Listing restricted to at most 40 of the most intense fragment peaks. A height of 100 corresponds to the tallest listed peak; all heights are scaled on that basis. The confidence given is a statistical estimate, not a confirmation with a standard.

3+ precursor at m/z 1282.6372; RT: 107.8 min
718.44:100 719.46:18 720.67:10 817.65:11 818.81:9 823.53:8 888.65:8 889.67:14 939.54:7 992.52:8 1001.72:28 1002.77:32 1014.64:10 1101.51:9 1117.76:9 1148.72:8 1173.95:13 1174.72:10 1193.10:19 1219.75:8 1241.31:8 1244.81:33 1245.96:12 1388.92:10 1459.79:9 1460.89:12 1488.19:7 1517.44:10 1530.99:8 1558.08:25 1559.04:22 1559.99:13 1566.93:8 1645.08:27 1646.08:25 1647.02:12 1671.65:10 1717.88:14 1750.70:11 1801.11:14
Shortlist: {"GVDMGPSAIRYAGLAGELESAGVSPTDAGDLAVPHHATR": "highly likely"}
Calculated mass: 3844.8802 Da
Precursor error: +2.5 ppm
Share of listed intensity explained: 57%
Backbone bonds with an ion: 13 of 38
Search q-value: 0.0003
From protein: Arginase (rocF, A0A558GEV3)
Location: 21-59
Species: Haloferax volcanii
Observed mass: 3844.890 Da
Fragment ions: y(6) = 718.44; y(6) M+1 = 719.46; y(7) = 817.65; y(8) = 888.65; y(9) = 1001.72; b(21)-H2O++ = 1014.64; y(22)++ or b(23)++ = 1101.51; y(35)+++ = 1148.72; y(11) = 1173.95; y(12) = 1244.81; y(12) M+1 = 1245.96; b(14) = 1388.92; b(15) = 1459.79; y(14) = 1460.89; y(15) or y(31)-NH3++ = 1558.08; y(16) = 1645.08; b(36)++ = 1750.70; y(18) = 1801.11

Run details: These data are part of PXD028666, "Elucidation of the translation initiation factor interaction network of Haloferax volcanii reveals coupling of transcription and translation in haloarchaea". In terms of species, the sample is from Haloferax volcanii. The study maps the protein-protein interaction network of archaeal translation initiation factors and RNA polymerase subunits in Haloferax volcanii. N-terminally His6-tagged baits were overproduced in deletion or wild-type strains, affinity isolated under high salt, and co-isolated proteins identified by LC-MS/MS, with DHFR-overproducing and empty-vector strains as negative controls, in three biological replicates. Sample conditions: material: cytoplasmic extract, nickel affinity eluate; extract: His6-tag co-affinity isolation, tryptic digest. Digestion: trypsin. Note that the data were acquired on LTQ Orbitrap Velos with CID fragmentation. Expect fragment mass errors of up to 0.5 m/z.